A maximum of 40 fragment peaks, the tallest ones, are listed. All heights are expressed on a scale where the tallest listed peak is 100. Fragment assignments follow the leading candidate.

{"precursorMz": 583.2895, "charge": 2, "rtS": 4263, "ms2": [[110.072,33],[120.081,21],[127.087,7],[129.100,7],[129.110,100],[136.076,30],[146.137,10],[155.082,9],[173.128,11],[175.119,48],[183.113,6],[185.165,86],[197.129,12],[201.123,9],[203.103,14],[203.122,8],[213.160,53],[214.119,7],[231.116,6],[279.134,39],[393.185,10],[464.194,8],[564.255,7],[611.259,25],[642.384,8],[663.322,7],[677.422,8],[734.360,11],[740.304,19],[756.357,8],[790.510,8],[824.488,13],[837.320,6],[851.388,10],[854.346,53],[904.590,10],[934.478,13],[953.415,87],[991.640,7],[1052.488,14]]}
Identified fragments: 175.12 is y_1 +R; 464.19 is y_3 +C(cam)E; 611.26 is y_4 +F; 740.30 is y_5 +E; 854.35 is y_6 +N; 953.42 is y_7 +V; 1052.49 is y_8 +V; 213.16 is b_2 +IV; 837.32 is y_6-NH3; 185.17 is a_2; 214.12 is internal-VN; 120.08 is imm F
Interpretation: IVVNEFC(cam)ER
Match confidence: 0.99
Elemental formula: C50H80N14O16S | Mass error: +4.0 ppm | Explained intensity: 50% | Bonds covered: 7 of 8 | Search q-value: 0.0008 | Peptide ends: one end was not made by the enzyme | Residues whose order the peaks leave open: C7-E8

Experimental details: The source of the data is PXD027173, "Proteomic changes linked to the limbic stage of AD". The sample originates from Homo sapiens. Sample details: material: brain tissue, entorhinal cortex; clinical group: Alzheimer's disease (Braak stage III-IV); extract: NAS-d3 chemical acetylation, unenriched peptides (global proteome and acetylome). The digest was prepared with trypsin. Instrument: Q Exactive HF; fragmentation: HCD.